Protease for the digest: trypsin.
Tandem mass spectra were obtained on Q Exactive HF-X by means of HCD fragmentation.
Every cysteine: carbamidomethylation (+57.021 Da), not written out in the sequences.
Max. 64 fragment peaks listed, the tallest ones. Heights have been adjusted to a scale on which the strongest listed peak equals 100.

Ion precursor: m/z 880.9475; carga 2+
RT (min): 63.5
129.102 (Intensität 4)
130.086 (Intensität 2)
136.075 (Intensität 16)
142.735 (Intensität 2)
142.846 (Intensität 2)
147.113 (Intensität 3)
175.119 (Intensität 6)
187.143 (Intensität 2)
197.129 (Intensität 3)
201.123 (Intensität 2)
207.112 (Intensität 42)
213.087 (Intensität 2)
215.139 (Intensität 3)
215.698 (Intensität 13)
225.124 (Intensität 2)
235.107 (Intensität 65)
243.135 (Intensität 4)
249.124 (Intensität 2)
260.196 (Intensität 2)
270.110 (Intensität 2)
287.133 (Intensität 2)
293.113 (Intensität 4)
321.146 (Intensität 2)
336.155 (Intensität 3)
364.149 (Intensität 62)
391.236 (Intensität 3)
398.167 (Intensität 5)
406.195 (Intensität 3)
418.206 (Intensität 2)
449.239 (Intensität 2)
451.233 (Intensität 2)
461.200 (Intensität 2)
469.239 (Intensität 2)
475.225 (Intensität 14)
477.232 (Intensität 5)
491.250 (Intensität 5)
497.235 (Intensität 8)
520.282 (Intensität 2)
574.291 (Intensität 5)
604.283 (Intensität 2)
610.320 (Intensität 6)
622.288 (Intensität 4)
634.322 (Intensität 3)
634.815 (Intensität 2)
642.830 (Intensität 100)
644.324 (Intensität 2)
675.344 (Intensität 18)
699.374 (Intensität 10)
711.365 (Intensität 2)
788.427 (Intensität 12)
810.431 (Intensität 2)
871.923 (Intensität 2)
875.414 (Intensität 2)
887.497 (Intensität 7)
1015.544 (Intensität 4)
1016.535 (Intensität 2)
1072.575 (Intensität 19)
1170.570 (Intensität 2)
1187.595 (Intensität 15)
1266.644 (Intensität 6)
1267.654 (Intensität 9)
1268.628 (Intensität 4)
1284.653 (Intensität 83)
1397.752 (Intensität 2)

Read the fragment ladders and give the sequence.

At charge 2+, a precursor m/z of 880.9475 gives a neutral mass of 1759.880 Da.

y series, read from the C-terminus, beginning at water plus a proton (19.018):
y1 175.119: +156.101 = R
y3 418.206: +243.087 = perhaps D + Q, or E + N, or G + W (order unknown)
y4 475.225: +57.019 = G
y6 675.344: +200.119 = perhaps L/I + S, or T + V (order unknown)
y7 788.427: +113.083 = L/I
y8 887.497: +99.070 = V
y9 1015.544: +128.047 = Q
y10 1072.575: +57.031 = G
y12 1284.653: +212.078 = perhaps D + P (order unknown)
y13 1397.752: +113.099 = L/I
MH+ - last y ion: 363.14 = a gap (residues unknown)

b series | from N-terminus | start H+ (1.007):
b2 235.107: +234.100 = perhaps A + Y, or F + S, or H + P (order unknown)
b3 364.149: +129.042 = E
b4 477.232: +113.083 = L/I
b5 574.291: +97.059 = P
b 1187.595: +613.304 = a gap (residues unknown)

Given the precursor mass, the b ion at 574.291 and the y ion at 1072.575 break bonds that are 115.03 apart: D
Given the precursor mass, the b ion at 1187.595 and the y ion at 675.344 break bonds that are 101.04 apart: T
Given the precursor mass, the b ion at 1187.595 and the y ion at 475.225 break bonds that are 99.07 apart: V

Result: (234.100 Da)ELPDGQVLTVG(243.087 Da)R, incomplete where a mass is shown. I and L are not distinguished.

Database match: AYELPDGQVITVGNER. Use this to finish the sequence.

234.100 = AY (calculated 234.100)
243.087 = NE (calculated 243.086)
Total: 1759.874 Da calculated, 1759.880 Da from the precursor.

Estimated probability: 99%
Annotation: 136.075 Imm-Y, 175.119 y1+, 187.143 internal-IT-CO, 197.129 internal-IT-H2O, 201.123 internal-TV, 207.112 a2+, 213.087 internal-PD, 215.139 internal-IT, 225.124 internal-EL-H2O, 235.107 b2+, 243.135 internal-EL, 270.110 internal-PDG, 287.133 y2-NH3+, 293.113 internal-YE, 336.155 a3+, 364.149 b3+, 398.167 internal-PDGQ, 406.195 internal-YEL, 418.206 y3+, 449.239 a4+, 475.225 y4+, 477.232 b4+, 497.235 internal-PDGQV, 574.291 b5+, 610.320 internal-PDGQVI, 634.322 y12-NH3++, 642.830 y12++, 675.344 y6+, 699.374 y13++, 788.427 y7+, 887.497 y8+, 1015.544 y9+, 1072.575 y10+, 1170.570 b11-NH3+, 1187.595 b11+, 1266.644 y12-H2O+, 1267.654 y12-H2O+ M+1, 1284.653 y12+, 1397.752 y13+